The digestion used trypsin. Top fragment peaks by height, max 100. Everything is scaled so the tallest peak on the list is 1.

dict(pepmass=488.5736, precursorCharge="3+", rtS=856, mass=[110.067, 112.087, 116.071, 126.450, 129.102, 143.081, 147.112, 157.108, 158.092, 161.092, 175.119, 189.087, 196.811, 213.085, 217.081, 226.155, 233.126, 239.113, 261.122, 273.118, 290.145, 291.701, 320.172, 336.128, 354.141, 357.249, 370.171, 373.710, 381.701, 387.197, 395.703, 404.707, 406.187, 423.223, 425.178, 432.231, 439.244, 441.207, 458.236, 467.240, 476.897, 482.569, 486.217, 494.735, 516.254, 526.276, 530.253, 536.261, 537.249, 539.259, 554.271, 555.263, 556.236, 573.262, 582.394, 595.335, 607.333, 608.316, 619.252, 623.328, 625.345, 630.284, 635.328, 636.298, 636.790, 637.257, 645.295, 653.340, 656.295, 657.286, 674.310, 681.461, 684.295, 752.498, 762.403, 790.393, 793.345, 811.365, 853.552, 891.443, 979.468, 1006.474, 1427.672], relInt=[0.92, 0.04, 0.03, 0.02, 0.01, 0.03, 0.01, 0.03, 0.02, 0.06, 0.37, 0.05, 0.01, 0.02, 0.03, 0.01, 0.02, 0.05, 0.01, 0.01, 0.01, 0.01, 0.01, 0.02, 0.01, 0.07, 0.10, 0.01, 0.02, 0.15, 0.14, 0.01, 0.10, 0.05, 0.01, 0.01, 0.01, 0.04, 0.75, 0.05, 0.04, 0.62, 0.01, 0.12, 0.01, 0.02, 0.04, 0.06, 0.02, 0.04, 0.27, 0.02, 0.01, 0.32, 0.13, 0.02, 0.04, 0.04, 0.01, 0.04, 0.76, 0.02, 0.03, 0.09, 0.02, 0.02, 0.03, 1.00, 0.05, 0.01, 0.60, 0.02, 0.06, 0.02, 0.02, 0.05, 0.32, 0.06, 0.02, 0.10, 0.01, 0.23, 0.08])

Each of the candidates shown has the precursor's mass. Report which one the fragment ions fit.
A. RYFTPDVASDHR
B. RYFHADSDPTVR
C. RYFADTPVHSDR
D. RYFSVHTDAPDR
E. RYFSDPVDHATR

Select D (RYFSVHTDAPDR). The number of matched b and y ions is 4 for A, 4 for B, 5 for C, 18 for D and 5 for E.

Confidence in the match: 0.99
Fragment ions:
112.087	Imm-R-NH3
157.108	y1-H2O
158.092	y1-NH3
175.119	y1
213.085	int PD
217.081	int TD
239.113	int HT
273.118	y2-NH3
290.145	y2
320.172	b2
336.128	int HTD-H2O
354.141	int HTD
370.171	y3-NH3
387.197	y3
395.703	b6^2
406.187	y7^2
425.178	int HTDA
439.244	a3
441.207	y4-NH3
458.236	y4
467.240	b3
482.569	p-H2O^3
494.735	b8-H2O^2
526.276	a4
530.253	b9-H2O^2
536.261	b4-H2O
537.249	b4-NH3
539.259	b9^2
554.271	b4
556.236	y5-NH3
573.262	y5
625.345	a5
635.328	b5-H2O
636.298	b11-H2O^2
636.790	b11-NH3^2
645.295	b11^2
653.340	b5
656.295	y6-H2O
657.286	y6-NH3
674.310	y6
762.403	a6
790.393	b6
811.365	y7
891.443	b7
979.468	y9-H2O
1006.474	b8
Looks chimeric with: TSTSSM(ox)TAVPKPLK (3+), giving y1 147.112, b2 189.087, y3 357.249, y5 582.394, y6 681.461, y7 752.498, y8 853.552